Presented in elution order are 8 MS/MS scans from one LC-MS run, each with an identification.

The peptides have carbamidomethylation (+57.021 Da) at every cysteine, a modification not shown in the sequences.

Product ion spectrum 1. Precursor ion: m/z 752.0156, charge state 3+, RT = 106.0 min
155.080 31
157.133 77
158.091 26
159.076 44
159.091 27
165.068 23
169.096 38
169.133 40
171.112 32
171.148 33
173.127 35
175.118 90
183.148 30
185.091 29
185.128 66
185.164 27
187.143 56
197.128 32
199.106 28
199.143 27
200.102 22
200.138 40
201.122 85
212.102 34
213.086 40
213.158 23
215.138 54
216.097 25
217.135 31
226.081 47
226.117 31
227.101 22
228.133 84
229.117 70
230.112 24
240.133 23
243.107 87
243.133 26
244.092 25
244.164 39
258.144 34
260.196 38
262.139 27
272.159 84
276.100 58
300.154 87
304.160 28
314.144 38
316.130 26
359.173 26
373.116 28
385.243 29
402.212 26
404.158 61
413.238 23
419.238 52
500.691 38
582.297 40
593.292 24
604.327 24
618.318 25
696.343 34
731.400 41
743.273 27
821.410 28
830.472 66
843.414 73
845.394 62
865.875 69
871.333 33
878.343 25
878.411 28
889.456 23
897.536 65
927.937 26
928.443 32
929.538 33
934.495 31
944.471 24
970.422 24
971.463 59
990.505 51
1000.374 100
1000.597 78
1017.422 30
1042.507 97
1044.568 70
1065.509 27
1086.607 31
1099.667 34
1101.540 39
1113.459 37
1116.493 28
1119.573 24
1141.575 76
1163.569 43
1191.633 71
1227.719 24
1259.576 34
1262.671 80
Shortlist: {"CHETTNQEIVAQFNYPFR": "99%"}
Mods: only the fixed ones
Precursor error: -1.0 ppm
Species: Sparus aurata
Observed mass: 2253.025 Da
Ions assigned: 175.118 -> y1, 419.238 -> y3, 582.297 -> y4, 696.343 -> y5, 843.414 -> y6, 971.463 -> y7, 1042.507 -> y8, 1141.575 -> y9, 743.273 -> b6, 871.333 -> b7, 1000.374 -> b8, 500.691 -> b8++, 1113.459 -> b9, 158.091 -> y1-NH3, 402.212 -> y3-NH3

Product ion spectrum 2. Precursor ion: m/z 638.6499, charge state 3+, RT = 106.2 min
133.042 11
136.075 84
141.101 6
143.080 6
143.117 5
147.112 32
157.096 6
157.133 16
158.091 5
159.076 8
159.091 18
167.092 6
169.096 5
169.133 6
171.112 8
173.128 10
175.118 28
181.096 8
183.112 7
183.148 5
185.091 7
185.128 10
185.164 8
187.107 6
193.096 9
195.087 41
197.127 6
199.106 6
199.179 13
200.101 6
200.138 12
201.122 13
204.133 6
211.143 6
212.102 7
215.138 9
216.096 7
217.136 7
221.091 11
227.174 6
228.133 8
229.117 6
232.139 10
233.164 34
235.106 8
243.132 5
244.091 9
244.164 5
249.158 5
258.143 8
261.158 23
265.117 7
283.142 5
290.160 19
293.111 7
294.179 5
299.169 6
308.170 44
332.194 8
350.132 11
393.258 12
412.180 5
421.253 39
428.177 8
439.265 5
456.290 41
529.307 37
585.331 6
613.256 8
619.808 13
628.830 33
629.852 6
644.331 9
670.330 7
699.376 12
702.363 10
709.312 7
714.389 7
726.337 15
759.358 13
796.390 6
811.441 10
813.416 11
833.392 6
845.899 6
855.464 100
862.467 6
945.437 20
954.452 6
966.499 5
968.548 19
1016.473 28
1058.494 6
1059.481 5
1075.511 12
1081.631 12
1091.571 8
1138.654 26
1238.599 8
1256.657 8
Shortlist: {"SPNEANLIDFNNEPLAR": "90%"}
Mods: none
Precursor error: -0.0 ppm
Species: Sparus aurata
Observed mass: 1912.928 Da
Ions assigned: 175.118 -> y1, 456.290 -> y4, 585.331 -> y5, 699.376 -> y6, 813.416 -> y7, 1075.511 -> y9, 185.091 -> b2, 428.177 -> b4, 613.256 -> b6, 726.337 -> b7, 954.452 -> b9, 158.091 -> y1-NH3, 439.265 -> y4-NH3, 796.390 -> y7-NH3, 1058.494 -> y9-NH3, 709.312 -> b7-NH3, 157.096 -> a2
Probable co-eluting peptide: HGLIPNLLGEGR, charge 2, m/z 638.36; its peaks: 195.087 -> b2, 232.139 -> y2, 308.170 -> b3, 421.253 -> b4, 855.464 -> y8, 968.548 -> y9, 1081.631 -> y10, 1138.654 -> y11

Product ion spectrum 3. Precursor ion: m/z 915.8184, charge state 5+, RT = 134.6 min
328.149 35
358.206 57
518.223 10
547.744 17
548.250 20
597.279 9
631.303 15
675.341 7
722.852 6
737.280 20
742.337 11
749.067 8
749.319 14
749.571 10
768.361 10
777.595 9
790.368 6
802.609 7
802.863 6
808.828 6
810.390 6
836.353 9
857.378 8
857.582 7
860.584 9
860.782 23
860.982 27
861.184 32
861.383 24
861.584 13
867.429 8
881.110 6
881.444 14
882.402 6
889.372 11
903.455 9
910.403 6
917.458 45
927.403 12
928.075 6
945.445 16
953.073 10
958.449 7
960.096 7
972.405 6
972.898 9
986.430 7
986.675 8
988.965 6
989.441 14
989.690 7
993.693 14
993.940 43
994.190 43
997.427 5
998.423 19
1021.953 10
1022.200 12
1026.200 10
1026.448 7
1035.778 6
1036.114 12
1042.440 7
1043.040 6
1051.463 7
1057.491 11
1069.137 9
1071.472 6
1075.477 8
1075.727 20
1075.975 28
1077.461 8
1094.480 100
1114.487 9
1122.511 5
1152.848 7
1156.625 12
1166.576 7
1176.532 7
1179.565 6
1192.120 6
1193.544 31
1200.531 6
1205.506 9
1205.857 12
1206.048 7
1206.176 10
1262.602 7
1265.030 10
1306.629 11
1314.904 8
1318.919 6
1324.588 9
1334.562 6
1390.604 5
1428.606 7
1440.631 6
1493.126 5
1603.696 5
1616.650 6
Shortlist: {"YLPTEPGEYAIHVTCDEEDIEHSPFMAHIVPDNHASDPNK": "90%"}
Mods: only the fixed ones
Precursor error: +2.7 ppm
Species: Sparus aurata
Observed mass: 4574.056 Da
Ions assigned: 358.206 -> y3, 631.303 -> y6, 768.361 -> y7, 882.402 -> y8, 997.427 -> y9, 1094.480 -> y10, 547.744 -> y10++, 1193.544 -> y11, 597.279 -> y11++, 1306.629 -> y12, 945.445 -> y17++, 988.965 -> y18++, 1057.491 -> y19++, 910.403 -> y24+++, 1035.778 -> y27+++, 1114.487 -> y29+++, 1324.588 -> y35+++, 860.584 -> y38^5, 1077.461 -> y10-NH3, 1176.532 -> y11-NH3, 1334.562 -> b23-H2O++, 328.149 -> int PTE, 518.223 -> int PGEYA, 548.250 -> y10++ 13C, 860.782 -> y38^5 13C, 860.982 -> y38^5 13C2, 861.184 -> y38^5 13C3, 1036.114 -> y27+++ 13C

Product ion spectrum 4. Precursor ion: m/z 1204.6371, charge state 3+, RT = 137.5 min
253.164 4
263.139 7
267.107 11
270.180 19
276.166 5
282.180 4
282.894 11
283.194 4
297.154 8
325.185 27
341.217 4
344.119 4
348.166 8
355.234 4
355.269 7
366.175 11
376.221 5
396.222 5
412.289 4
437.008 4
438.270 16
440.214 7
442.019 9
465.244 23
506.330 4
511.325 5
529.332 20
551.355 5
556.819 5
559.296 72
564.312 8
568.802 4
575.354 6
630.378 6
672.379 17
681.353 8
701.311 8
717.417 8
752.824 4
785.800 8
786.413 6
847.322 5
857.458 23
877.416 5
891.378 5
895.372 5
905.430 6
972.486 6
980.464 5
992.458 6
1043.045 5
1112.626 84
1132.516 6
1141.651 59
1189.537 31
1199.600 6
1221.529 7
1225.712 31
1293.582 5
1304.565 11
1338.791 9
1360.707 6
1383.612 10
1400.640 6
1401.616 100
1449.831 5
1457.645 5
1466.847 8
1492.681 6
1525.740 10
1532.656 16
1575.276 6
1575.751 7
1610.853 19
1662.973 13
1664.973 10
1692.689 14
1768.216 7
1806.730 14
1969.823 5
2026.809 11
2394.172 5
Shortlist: {"YVLASQDQSGGDATVTIDQPVQIIPAQVSTPTAIK": "90%"}
Mods: none
Precursor error: +4.6 ppm
Species: Sparus aurata
Observed mass: 3610.889 Da
Ions assigned: 529.332 -> y5, 630.378 -> y6, 717.417 -> y7, 1112.626 -> y11, 556.819 -> y11++, 1225.712 -> y12, 1338.791 -> y13, 1466.847 -> y14, 1662.973 -> y16, 263.139 -> b2, 376.221 -> b3, 905.430 -> b8, 992.458 -> b9, 1221.529 -> b12, 1492.681 -> b15, 511.325 -> y5-H2O, 1449.831 -> y14-NH3, 282.180 -> int IPA, 297.154 -> int PAQ, 325.185 -> int QPV, 341.217 -> int VQI, 355.234 -> int QII, 396.222 -> int PAQV, 438.270 -> int PVQI, 440.214 -> int DQPV, 551.355 -> int PVQII

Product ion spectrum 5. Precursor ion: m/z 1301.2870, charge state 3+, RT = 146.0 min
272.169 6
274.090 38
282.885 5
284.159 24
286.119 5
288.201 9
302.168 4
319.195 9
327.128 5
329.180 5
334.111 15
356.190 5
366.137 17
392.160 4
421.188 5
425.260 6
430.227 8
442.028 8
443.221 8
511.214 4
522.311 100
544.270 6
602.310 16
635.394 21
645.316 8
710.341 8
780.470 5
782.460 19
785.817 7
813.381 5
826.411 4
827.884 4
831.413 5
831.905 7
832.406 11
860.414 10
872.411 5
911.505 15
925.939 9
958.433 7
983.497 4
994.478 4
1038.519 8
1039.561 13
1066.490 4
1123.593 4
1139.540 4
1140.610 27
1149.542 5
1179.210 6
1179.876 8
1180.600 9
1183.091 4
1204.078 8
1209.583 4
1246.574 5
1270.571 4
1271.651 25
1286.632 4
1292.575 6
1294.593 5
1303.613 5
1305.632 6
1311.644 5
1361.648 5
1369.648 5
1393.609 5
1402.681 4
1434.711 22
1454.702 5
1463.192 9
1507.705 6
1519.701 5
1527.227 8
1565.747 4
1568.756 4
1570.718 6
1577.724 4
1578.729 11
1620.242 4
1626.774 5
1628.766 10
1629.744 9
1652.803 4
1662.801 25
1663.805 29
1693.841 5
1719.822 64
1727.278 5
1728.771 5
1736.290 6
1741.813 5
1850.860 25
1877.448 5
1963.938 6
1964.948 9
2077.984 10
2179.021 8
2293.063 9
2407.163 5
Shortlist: {"STLQETTAEGM(+15.99)QTTLNTNLMGPMYMTQEFLPHLR via the M+1 peak": "90%"}
Mods: oxidation on M11
Observed mass: 3900.839 Da (M+1 peak)
Ions assigned: 288.201 -> y2, 425.260 -> y3, 522.311 -> y4, 635.394 -> y5, 782.460 -> y6, 911.505 -> y7, 1039.561 -> y8, 1140.610 -> y9, 1271.651 -> y10, 1434.711 -> y11, 1565.747 -> y12, 1662.801 -> y13, 831.905 -> y13++, 1719.822 -> y14, 860.414 -> y14++, 1850.860 -> y15, 925.939 -> y15++, 1963.938 -> y16, 2077.984 -> y17, 2179.021 -> y18, 2293.063 -> y19, 1570.718 -> y27++, 1736.290 -> y30++, 302.168 -> b3, 430.227 -> b4, 832.406 -> b8, 1123.593 -> y9-NH3, 1727.278 -> y30-H2O++, 284.159 -> b3-H2O, 286.119 -> int MGP, 329.180 -> int TLN, 392.160 -> int PMY, 443.221 -> int LNTN, 1663.805 -> y13 13C, 1964.948 -> y16 13C

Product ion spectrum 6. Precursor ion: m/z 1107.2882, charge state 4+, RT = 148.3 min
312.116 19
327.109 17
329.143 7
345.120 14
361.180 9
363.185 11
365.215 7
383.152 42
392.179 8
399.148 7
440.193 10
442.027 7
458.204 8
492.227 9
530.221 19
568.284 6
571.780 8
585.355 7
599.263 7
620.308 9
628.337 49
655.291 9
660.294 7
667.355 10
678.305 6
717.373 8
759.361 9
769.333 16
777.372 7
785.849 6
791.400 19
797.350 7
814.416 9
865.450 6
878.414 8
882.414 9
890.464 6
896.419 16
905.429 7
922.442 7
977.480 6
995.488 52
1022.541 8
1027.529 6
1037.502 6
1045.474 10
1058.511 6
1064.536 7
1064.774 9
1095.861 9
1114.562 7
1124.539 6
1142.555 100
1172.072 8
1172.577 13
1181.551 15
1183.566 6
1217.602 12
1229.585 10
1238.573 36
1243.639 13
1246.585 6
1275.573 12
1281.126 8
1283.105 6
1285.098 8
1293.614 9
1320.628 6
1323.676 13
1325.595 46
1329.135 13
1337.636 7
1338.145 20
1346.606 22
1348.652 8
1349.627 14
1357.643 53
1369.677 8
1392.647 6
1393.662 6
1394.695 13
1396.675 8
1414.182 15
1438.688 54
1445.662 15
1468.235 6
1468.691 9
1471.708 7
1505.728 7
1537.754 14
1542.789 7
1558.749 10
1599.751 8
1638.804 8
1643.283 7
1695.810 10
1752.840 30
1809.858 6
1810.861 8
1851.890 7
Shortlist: {"DNVPFHSVVFPCSLLGAQDNYTLVGHLVATEYLNYEDTK": "99%"}
Mods: only the fixed ones
Precursor error: -0.6 ppm
Species: Sparus aurata
Observed mass: 4425.124 Da
Ions assigned: 363.185 -> y3, 492.227 -> y4, 655.291 -> y5, 769.333 -> y6, 882.414 -> y7, 1045.474 -> y8, 1275.573 -> y10, 1346.606 -> y11, 1445.662 -> y12, 1558.749 -> y13, 1695.810 -> y14, 1752.840 -> y15, 1851.890 -> y16, 1172.072 -> y20++, 1229.585 -> y21++, 1293.614 -> y22++, 1329.135 -> y23++, 1357.643 -> y24++, 905.429 -> y24+++, 1414.182 -> y25++, 329.143 -> b3, 797.350 -> b7, 896.419 -> b8, 995.488 -> b9, 1142.555 -> b10, 571.780 -> b10++, 620.308 -> b11++, 1599.751 -> b14, 1337.636 -> b24++, 1393.662 -> b37+++, 1285.098 -> y22-NH3++, 1320.628 -> y23-NH3++, 1505.728 -> y27-NH3++, 312.116 -> b3-NH3, 878.414 -> b8-H2O, 977.480 -> b9-H2O, 1124.539 -> b10-H2O, 1114.562 -> a10, 327.109 -> int PCS-H2O, 345.120 -> int PCS, 458.204 -> int PCSL, 568.284 -> int PFHSV, 667.355 -> int PFHSVV, 1172.577 -> y20++ 13C, 1338.145 -> b24++ 13C

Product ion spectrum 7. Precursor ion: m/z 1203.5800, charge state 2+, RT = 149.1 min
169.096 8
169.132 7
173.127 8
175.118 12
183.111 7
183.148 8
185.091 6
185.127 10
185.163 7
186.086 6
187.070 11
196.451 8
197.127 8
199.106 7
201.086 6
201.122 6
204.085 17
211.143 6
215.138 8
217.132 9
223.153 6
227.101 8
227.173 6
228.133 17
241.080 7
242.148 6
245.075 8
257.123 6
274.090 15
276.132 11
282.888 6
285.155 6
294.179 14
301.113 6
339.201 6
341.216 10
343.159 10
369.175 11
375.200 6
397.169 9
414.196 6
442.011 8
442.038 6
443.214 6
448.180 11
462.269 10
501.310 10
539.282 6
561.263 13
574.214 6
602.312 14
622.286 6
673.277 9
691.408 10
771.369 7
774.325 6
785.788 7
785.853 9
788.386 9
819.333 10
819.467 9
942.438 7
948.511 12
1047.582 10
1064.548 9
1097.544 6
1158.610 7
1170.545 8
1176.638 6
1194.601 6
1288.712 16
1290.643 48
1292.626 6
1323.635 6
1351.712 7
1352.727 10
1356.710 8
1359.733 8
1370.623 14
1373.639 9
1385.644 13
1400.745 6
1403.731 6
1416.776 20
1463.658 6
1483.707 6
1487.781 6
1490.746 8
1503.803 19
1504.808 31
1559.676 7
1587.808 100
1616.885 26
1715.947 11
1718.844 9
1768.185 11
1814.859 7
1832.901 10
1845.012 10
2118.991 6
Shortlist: {"LAEEMNMPSLPEMLFGDNVLR": "99%"}
Mods: none
Precursor error: +1.0 ppm
Species: Sparus aurata
Observed mass: 2405.145 Da
Ions assigned: 175.118 -> y1, 501.310 -> y4, 1064.548 -> y9, 1290.643 -> y11, 1403.731 -> y12, 1490.746 -> y13, 1587.808 -> y14, 1718.844 -> y15, 1832.901 -> y16, 185.127 -> b2, 443.214 -> b4, 819.333 -> b7
Probable co-eluting peptide: LNDAFQVLSGALQVEQGNLLFK, charge 2, m/z 1202.65; its peaks: 228.133 -> b2, 294.179 -> y2, 343.159 -> b3, 414.196 -> b4, 561.263 -> b5, 691.408 -> y6, 788.386 -> b7, 819.467 -> y7, 948.511 -> y8, 1047.582 -> y9, 1288.712 -> y11, 1416.776 -> y13, 1503.803 -> y14, 1616.885 -> y15, 1715.947 -> y16

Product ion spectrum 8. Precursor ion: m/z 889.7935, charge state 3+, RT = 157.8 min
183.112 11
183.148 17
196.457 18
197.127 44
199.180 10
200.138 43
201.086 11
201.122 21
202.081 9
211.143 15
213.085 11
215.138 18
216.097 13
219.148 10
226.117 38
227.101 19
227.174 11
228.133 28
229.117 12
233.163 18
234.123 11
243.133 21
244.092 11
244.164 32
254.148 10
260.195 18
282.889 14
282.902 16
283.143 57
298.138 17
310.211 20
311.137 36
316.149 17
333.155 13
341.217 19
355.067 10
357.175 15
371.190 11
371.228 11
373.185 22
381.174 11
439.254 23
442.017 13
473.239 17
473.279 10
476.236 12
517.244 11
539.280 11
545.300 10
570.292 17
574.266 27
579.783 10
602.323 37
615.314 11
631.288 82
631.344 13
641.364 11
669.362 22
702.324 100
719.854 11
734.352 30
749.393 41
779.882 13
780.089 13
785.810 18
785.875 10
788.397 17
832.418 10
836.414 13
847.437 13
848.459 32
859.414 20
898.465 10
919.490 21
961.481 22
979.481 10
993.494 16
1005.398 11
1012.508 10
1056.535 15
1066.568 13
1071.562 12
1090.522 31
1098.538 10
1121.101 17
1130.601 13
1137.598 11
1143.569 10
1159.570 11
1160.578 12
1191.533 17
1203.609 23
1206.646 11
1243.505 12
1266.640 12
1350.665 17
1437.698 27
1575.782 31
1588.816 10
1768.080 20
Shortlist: {"YFLPVIEMVPQFLENLTDEELK": "90%"}
Mods: none
Precursor error: +1.2 ppm
Species: Sparus aurata
Observed mass: 2666.359 Da
Ions assigned: 260.195 -> y2, 734.352 -> y6, 847.437 -> y7, 961.481 -> y8, 1090.522 -> y9, 1203.609 -> y10, 1350.665 -> y11, 1575.782 -> y13, 788.397 -> y13++, 311.137 -> b2, 371.228 -> y3-H2O, 779.882 -> y13-NH3++, 602.323 -> b5-H2O, 283.143 -> a2

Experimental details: The sample derives from Sparus aurata. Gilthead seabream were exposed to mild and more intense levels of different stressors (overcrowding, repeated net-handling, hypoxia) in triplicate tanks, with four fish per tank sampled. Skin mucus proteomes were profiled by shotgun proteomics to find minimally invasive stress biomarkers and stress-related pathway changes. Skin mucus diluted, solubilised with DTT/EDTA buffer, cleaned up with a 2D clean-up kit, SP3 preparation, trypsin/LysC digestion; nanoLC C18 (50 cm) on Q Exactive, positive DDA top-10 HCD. Digestion protease: trypsin. Measurements were performed with Q Exactive as the instrument.